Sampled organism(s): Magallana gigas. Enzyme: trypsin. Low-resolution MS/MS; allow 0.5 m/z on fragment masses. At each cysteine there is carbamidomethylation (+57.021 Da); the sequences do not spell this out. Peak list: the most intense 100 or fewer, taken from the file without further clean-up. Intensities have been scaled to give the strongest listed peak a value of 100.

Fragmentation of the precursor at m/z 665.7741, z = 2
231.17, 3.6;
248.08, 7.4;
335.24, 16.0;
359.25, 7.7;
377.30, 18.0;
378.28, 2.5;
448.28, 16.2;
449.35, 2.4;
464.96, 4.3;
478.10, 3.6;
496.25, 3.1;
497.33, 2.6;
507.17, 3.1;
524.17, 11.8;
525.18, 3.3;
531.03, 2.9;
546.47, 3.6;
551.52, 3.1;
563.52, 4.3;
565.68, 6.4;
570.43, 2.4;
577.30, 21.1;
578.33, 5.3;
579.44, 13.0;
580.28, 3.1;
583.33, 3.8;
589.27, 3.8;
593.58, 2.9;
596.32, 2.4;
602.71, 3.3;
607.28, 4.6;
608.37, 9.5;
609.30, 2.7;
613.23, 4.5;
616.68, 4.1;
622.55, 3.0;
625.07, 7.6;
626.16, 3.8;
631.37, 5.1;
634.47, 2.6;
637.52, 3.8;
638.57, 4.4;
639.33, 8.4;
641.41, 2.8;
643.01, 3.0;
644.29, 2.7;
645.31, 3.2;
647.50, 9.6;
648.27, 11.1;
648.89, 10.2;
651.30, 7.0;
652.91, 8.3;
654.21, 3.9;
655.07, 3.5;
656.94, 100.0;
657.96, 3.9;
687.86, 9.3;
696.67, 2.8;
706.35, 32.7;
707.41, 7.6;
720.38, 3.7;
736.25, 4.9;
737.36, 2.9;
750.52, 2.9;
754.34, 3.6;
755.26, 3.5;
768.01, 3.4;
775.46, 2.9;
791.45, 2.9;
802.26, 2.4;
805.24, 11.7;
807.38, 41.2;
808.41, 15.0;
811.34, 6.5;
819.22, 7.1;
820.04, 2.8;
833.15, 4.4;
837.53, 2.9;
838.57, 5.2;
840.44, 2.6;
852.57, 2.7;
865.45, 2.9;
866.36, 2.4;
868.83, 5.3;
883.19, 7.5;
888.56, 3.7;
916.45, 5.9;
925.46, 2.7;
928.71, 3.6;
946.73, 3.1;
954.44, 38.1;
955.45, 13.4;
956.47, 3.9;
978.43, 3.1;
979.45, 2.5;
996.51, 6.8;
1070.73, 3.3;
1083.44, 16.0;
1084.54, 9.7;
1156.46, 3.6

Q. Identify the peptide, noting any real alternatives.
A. CSEFTEEICR - 0.99

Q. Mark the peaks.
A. 248.08 -> b2 | 335.24 -> y2 | 377.30 -> b3 | 378.28 -> b3 isotope | 448.28 -> y3 | 449.35 -> y3 isotope | 496.25 -> a4 | 524.17 -> b4 | 525.18 -> b4 isotope | 577.30 -> y4 | 578.33 -> y4 isotope | 607.28 -> b5-H2O | 656.94 -> precursor-H2O++ | 706.35 -> y5 | 707.41 -> y5 isotope | 736.25 -> b6-H2O | 737.36 -> b6-H2O isotope | 754.34 -> b6 | 807.38 -> y6 | 808.41 -> y6 isotope | 954.44 -> y7 | 955.45 -> y7 isotope | 978.43 -> b8-H2O | 996.51 -> b8 | 1083.44 -> y8 | 1084.54 -> y8 isotope | 1156.46 -> b9

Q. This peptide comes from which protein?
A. Isocitrate dehydrogenase [NAD] subunit, mitochondrial (A0A8W8HLL3), residues 351 to 360; it is shared, with other genes numbering 5.

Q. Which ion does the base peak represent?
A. m/z 656.94 is identified as precursor-H2O++, representing the whole peptide after loss of water.

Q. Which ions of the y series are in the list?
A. y2, y3, y4, y5, y6, y7 and y8.